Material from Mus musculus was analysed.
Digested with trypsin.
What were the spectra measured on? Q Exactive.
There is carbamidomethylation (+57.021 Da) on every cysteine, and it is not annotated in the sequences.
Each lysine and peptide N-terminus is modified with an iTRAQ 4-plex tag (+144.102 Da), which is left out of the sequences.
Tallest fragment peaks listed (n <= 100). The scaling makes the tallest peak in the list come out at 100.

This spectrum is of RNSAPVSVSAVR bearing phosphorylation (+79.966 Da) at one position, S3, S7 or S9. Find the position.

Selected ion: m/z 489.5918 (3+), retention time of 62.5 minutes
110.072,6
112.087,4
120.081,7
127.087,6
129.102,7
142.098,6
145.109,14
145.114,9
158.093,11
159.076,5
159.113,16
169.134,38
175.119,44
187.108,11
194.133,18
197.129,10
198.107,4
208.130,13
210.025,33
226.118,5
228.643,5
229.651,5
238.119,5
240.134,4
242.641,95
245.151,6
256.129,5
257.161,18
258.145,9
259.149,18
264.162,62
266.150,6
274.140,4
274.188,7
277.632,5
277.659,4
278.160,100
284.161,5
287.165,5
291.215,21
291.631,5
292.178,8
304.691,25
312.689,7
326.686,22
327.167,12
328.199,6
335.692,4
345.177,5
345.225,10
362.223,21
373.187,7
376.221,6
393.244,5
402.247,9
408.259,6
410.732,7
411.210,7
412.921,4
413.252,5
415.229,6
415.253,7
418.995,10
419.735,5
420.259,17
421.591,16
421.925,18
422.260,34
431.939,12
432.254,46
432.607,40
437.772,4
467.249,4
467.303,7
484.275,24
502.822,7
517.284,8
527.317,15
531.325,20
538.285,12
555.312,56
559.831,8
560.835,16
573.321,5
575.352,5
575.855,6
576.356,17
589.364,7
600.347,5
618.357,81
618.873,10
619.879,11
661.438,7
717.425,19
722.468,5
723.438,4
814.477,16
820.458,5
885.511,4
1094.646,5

RNS(+79.97)APVSVSAVR, modified at S3. Placement on S3 fits y6 at 618.357, y7 at 717.425 and y8 at 814.477; placement on S7 does not. Looking at y4 at 432.254, y5 at 531.325 and y6 at 618.357, the match is with S3, not with S9.

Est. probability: 99%
Peak assignments: 278.160 is b4-98(2+); 242.641 is b3-98(2+); 618.357 is y6; 555.312 is b4-98; 432.254 is y4; 175.119 is y1; 169.134 is int PV-28; 484.275 is b3-98; 326.686 is b5-98(2+); 531.325 is y5; 717.425 is y7; 257.161 is y2-17; 159.113 is int VS-28; 814.477 is y8; 145.109 is intact tag; 208.130 is b2(2+); 158.093 is y1-17; 187.108 is int VS; 345.225 is y3; 197.129 is int PV; 258.145 is int VSA; 415.253 is b2; 274.188 is y2; 376.221 is b6-98(2+); 415.229 is y4-17; 266.150 is int PVS-18; 328.199 is y3-17; 345.177 is int SVSA; 284.161 is int PVS; 159.076 is int SA; 600.347 is y6-18; 419.735 is b7-98(2+); 291.631 is b3(2+); 256.129 is int SVS-18; 274.140 is int SVS; 240.134 is int VSA-18; 112.087 is imm. R-17; 885.511 is y9